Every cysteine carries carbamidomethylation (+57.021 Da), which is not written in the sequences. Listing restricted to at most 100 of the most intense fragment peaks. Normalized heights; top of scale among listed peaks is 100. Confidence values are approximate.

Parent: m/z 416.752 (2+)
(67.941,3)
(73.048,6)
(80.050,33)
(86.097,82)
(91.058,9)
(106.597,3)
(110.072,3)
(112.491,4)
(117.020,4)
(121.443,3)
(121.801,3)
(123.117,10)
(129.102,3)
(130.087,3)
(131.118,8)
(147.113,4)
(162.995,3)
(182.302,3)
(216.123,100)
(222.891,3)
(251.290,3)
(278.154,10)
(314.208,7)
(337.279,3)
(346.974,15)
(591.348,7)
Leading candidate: LQTIVMK
Match confidence: 90%
Also possible: none found
Monoisotopic mass: 831.4888 Da
Intensity explained: 35%
Bonds covered: 3 of 6
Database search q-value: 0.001
From protein: Small ribosomal subunit protein uS4 (rps4p, A0A060HHK3)
Residues: 105-111
Protein's organism: Nitrososphaera viennensis
Neutral mass: 831.489 Da
Order not shown by the fragments: L1-Q2, T3-V5
Assignments:
| m/z | ion |
|---|---|
| 86.10 | immonium L/I |
| 129.10 | y1-H2O |
| 130.09 | y1-NH3 |
| 147.11 | y1 |
| 278.15 | y2 |
| 314.21 | internal-TIV |
| 591.35 | y5 |

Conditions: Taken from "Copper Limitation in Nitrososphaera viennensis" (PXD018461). The material is from Nitrososphaera viennensis EN76. Sample details: strain: EN76; material: cells; treatment: copper limitation (TETA chelator); time: 13 days; extract: TRIzol protein extract. Cleaved with trypsin. Recorded on Q Exactive Plus. Fragment peaks have been charge-reduced to 1+ wherever their charge could be determined.